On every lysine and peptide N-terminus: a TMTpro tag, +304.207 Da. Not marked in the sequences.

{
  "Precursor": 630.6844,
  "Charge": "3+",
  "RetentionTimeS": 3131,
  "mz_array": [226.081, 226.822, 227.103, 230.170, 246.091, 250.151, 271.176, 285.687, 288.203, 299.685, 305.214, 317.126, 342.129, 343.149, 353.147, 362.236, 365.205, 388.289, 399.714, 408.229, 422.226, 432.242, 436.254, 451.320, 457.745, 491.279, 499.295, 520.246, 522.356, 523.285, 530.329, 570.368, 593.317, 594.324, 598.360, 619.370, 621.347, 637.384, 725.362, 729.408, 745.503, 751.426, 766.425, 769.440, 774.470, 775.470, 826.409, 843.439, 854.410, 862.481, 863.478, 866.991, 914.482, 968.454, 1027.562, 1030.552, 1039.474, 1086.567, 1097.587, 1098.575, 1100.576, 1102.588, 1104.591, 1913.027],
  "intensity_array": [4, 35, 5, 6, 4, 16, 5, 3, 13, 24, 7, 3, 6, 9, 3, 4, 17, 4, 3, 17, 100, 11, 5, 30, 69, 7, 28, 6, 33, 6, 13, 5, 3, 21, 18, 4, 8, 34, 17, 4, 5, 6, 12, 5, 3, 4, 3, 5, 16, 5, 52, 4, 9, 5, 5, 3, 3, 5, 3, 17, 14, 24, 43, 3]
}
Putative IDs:
#1 GHVMNALPEDAK: 99%
Modified residues: only the fixed ones; Elemental formula: C70[13C]14H138N18[15N]4O24S; Theoretical neutral mass: 1889.0326 Da; Mass error: -0.7 ppm; Share of listed intensity explained: 58%; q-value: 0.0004; Precursor neutral mass: 1889.031 Da
Fragment annotation:
y(1) +K: 451.320
y(2) +A: 522.356
y(3) +D: 637.384
y(4) +E: 766.425
y(5) +P: 863.478
y(5)++: 432.242
b(1) +G: 362.236
b(2) +H: 499.295
b(2)++: 250.151
b(3) +V: 598.360
b(3)++: 299.685
b(4) +M: 729.408
b(4)++: 365.205
b(5) +N: 843.439
b(5)++: 422.226
b(6) +A: 914.482
b(6)++: 457.745
b(7) +L: 1027.562
y(3)-H2O: 619.370
a(3): 570.368
PE internal: 227.103
MN internal: 246.091
MNA internal: 317.126
PED internal: 342.129
tag ion: 305.214

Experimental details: Proteolytic enzyme: trypsin. Instrument of acquisition: Orbitrap Fusion Lumos.